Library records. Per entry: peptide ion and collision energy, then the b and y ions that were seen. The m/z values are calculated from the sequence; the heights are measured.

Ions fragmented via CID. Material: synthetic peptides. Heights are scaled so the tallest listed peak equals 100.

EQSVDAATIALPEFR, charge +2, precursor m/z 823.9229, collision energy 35
> 1472.727,2 b14
> 1389.737,3 y13
> 1325.658,1 b13
> 1302.705,1 y12
> 1203.637,9 y11
> 1196.616,1 b12
> 1099.563,19 b11
> 1088.610,5 y10
> 1017.573,11 y9
> 986.479,10 b10
> 946.536,18 y8
> 915.442,12 b9
> 845.488,12 y7
> 802.358,14 b8
> 759.402,4 y14²⁺
> 732.404,55 y6
> 701.310,5 b7
> 695.372,2 y13²⁺
> 661.367,44 y5
> 630.273,3 b6
> 602.322,1 y11²⁺
> 559.236,2 b5
> 548.283,100 y4
> 509.290,2 y9²⁺
> 451.230,1 y3
> 444.209,2 b4
> 423.248,1 y7²⁺
> 345.140,1 b3
> 322.187,7 y2
> 258.108,1 b2

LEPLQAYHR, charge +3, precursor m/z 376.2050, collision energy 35
> 787.421,1 y6
> 674.337,1 y5
> 652.366,1 b6
> 581.329,3 b5
> 546.278,1 y4
> 507.262,3 y8²⁺
> 475.241,1 y3
> 453.271,1 b4
> 442.741,100 y7²⁺
> 394.214,1 y6²⁺
> 340.187,1 b3
> 337.672,1 y5²⁺
> 312.178,1 y2
> 273.643,1 y4²⁺
> 243.134,33 b2
> 238.124,1 y3²⁺
> 175.119,2 y1

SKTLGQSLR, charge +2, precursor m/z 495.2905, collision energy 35
> 902.542,1 y8
> 815.462,5 b8
> 774.447,100 y7
> 702.378,1 b7
> 673.399,42 y6
> 615.346,2 b6
> 560.315,44 y5
> 503.294,6 y4
> 451.775,7 y8²⁺
> 430.266,13 b4
> 408.235,1 b8²⁺
> 375.235,8 y3
> 317.182,10 b3
> 308.177,1 b6²⁺
> 288.203,2 y2
> 252.150,1 y4²⁺
> 244.147,1 b5²⁺
> 216.134,33 b2
> 175.119,4 y1

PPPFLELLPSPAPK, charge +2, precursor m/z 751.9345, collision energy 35
> 1405.809,1 y13
> 1356.756,1 b13
> 1308.756,24 y12
> 1259.703,11 b12
> 1211.703,3 y11
> 1188.666,1 b11
> 1091.614,4 b10
> 1064.635,8 y10
> 1004.582,1 b9
> 951.551,11 y9
> 907.529,15 b8
> 822.508,8 y8
> 794.445,4 b7
> 709.424,12 y7
> 703.408,100 y13²⁺
> 681.361,6 b6
> 654.882,14 y12²⁺
> 606.355,1 y11²⁺
> 596.340,29 y6
> 552.318,5 b5
> 532.821,1 y10²⁺
> 499.287,2 y5
> 439.234,2 b4
> 412.255,5 y4
> 315.203,1 y3
> 244.166,5 y2

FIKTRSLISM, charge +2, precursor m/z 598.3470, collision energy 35
> 1048.618,2 y9
> 1046.636,4 b9
> 959.604,46 b8
> 935.534,55 y8
> 846.520,26 b7
> 807.439,46 y7
> 733.436,5 b6
> 706.392,12 y6
> 646.404,7 b5
> 550.291,5 y5
> 524.813,19 y9²⁺
> 523.821,48 b9²⁺
> 490.302,5 b4
> 480.305,82 b8²⁺
> 468.271,100 y8²⁺
> 463.258,2 y4
> 423.763,6 b7²⁺
> 404.223,1 y7²⁺
> 389.255,2 b3
> 367.221,1 b6²⁺
> 350.174,16 y3
> 261.160,18 b2
> 237.090,21 y2

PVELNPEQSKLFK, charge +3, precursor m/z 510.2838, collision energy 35
> 1332.716,1 y11
> 1235.663,1 b11
> 1203.673,1 y10
> 1122.579,1 b10
> 1090.589,2 y9
> 994.484,1 b9
> 976.546,12 y8
> 907.452,2 b8
> 879.493,2 y7
> 779.393,4 b7
> 750.451,33 y6
> 716.396,66 y12²⁺
> 691.869,5 b12²⁺
> 666.862,100 y11²⁺
> 650.351,2 b6
> 622.392,17 y5
> 618.335,5 b11²⁺
> 602.340,15 y10²⁺
> 561.793,1 b10²⁺
> 553.298,39 b5
> 545.798,11 y9²⁺
> 535.360,3 y4
> 488.777,54 y8²⁺
> 440.250,5 y7²⁺
> 439.255,8 b4
> 407.265,7 y3
> 375.729,3 y6²⁺
> 326.171,13 b3
> 311.700,2 y5²⁺
> 294.181,6 y2
> 268.184,1 y4²⁺
> 204.136,1 y3²⁺
> 197.128,13 b2
> 147.113,1 y1

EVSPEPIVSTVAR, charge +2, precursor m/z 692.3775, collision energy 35
> 1254.705,1 y12
> 1209.636,1 b12
> 1155.637,14 y11
> 1138.599,1 b11
> 1068.605,33 y10
> 1039.531,1 b10
> 971.552,4 y9
> 938.483,2 b9
> 851.451,8 b8
> 842.509,72 y8
> 752.383,4 b7
> 745.457,2 y7
> 639.298,3 b6
> 632.373,23 y6
> 627.856,2 y12²⁺
> 578.322,94 y11²⁺
> 542.246,6 b5
> 534.806,100 y10²⁺
> 533.304,49 y5
> 486.280,2 y9²⁺
> 446.272,7 y4
> 421.758,11 y8²⁺
> 413.203,1 b4
> 373.232,1 y7²⁺
> 345.224,3 y3
> 316.150,5 b3
> 246.156,7 y2
> 229.118,3 b2

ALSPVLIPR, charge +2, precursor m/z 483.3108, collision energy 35
> 894.577,1 y8
> 791.503,1 b8
> 781.493,30 y7
> 694.461,50 y6
> 694.450,50 b7
> 597.408,3 y5
> 581.366,9 b6
> 498.340,7 y4
> 468.282,3 b5
> 447.792,1 y8²⁺
> 391.250,100 y7²⁺
> 385.256,12 y3
> 369.213,1 b4
> 347.734,71 y6²⁺
> 299.208,1 y5²⁺
> 272.172,37 y2
> 272.160,37 b3
> 249.674,1 y4²⁺
> 185.128,12 b2
> 175.119,1 y1

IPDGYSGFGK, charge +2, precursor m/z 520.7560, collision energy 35
> 927.421,13 y9
> 894.399,1 b9
> 837.378,1 b8
> 830.368,14 y8
> 715.341,5 y7
> 690.309,1 b7
> 658.320,1 y6
> 633.288,1 b6
> 546.256,1 b5
> 495.256,2 y5
> 464.214,100 y9²⁺
> 415.688,1 y8²⁺
> 408.224,1 y4
> 383.193,1 b4
> 358.174,1 y7²⁺
> 351.203,1 y3
> 329.663,1 y6²⁺
> 326.171,1 b3
> 248.132,1 y5²⁺
> 211.144,2 b2
> 204.134,1 y2
> 147.113,1 y1

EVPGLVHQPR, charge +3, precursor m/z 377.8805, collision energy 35
> 636.358,1 y5
> 537.289,3 y4
> 501.796,12 y9²⁺
> 496.277,1 b5
> 479.261,6 b9²⁺
> 452.262,100 y8²⁺
> 403.735,15 y7²⁺
> 400.230,1 y3
> 383.193,1 b4
> 326.171,1 b3
> 318.682,47 y5²⁺
> 272.172,1 y2
> 269.148,2 y4²⁺
> 229.118,10 b2
> 200.619,1 y3²⁺
> 175.119,3 y1

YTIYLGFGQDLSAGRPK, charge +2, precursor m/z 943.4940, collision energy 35
> 1739.875,1 b16
> 1642.822,13 b15
> 1621.870,2 y15
> 1508.786,9 y14
> 1486.721,1 b14
> 1429.700,1 b13
> 1358.663,2 b12
> 1345.722,30 y13
> 1271.631,2 b11
> 1232.638,100 y12
> 1175.617,22 y11
> 1158.547,17 b10
> 1043.520,5 b9
> 1028.548,57 y10
> 971.527,8 y9
> 915.461,5 b8
> 870.441,3 b16²⁺
> 858.440,5 b7
> 843.468,17 y8
> 821.915,1 b15²⁺
> 811.438,30 y15²⁺
> 754.896,39 y14²⁺
> 728.441,51 y7
> 711.371,5 b6
> 673.365,15 y13²⁺
> 654.350,4 b5
> 616.823,8 y12²⁺
> 615.357,19 y6
> 588.312,2 y11²⁺
> 541.266,5 b4
> 528.325,9 y5
> 514.778,3 y10²⁺
> 486.267,1 y9²⁺
> 457.288,8 y4
> 400.267,5 y3
> 378.202,6 b3

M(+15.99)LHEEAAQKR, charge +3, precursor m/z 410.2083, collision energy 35
> 926.404,1 b8
> 831.432,1 y7
> 798.345,1 b7
> 727.308,4 b6
> 702.389,2 y6
> 656.271,12 b5
> 573.347,9 y5
> 541.291,37 y9²⁺
> 527.753,20 b9²⁺
> 527.228,20 b4
> 502.310,17 y4
> 484.749,86 y8²⁺
> 463.705,10 b8²⁺
> 431.272,15 y3
> 416.220,8 y7²⁺
> 398.186,100 b3
> 328.639,7 b5²⁺
> 303.214,11 y2
> 287.177,41 y5²⁺
> 264.118,7 b4²⁺
> 261.127,13 b2
> 251.658,8 y4²⁺
> 216.140,3 y3²⁺
> 175.119,15 y1
> 152.111,1 y2²⁺

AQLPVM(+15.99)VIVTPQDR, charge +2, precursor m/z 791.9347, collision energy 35
> 1408.750,3 b13
> 1383.766,6 y12
> 1293.724,1 b12
> 1270.682,51 y11
> 1173.630,2 y10
> 1165.665,1 b11
> 1074.561,11 y9
> 1068.612,40 b10
> 967.565,45 b9
> 927.526,11 y8
> 868.496,17 b8
> 828.457,24 y7
> 756.416,9 y13²⁺
> 755.412,19 b7
> 715.373,32 y6
> 692.387,73 y12²⁺
> 656.344,6 b6
> 635.845,100 y11²⁺
> 616.305,69 y5
> 587.318,1 y10²⁺
> 537.784,2 y9²⁺
> 515.257,73 y4
> 509.308,2 b5
> 464.267,1 y8²⁺
> 418.204,1 y3
> 410.240,1 b4
> 313.187,9 b3
> 290.146,1 y2

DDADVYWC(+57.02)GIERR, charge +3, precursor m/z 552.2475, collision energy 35
> 1082.388,1 b9
> 1025.367,1 b8
> 976.478,1 y7
> 865.336,1 b7
> 790.399,1 y6
> 740.812,2 b12²⁺
> 712.841,100 y11²⁺
> 679.257,3 b6
> 677.322,53 y10²⁺
> 630.368,1 y5
> 619.809,21 y9²⁺
> 573.347,1 y4
> 570.274,38 y8²⁺
> 516.194,15 b5
> 488.743,18 y7²⁺
> 460.263,3 y3
> 417.125,9 b4
> 395.703,2 y6²⁺
> 331.220,2 y2
> 315.688,1 y5²⁺
> 302.098,5 b3
> 287.177,1 y4²⁺
> 231.061,14 b2
> 175.119,1 y1
> 166.114,1 y2²⁺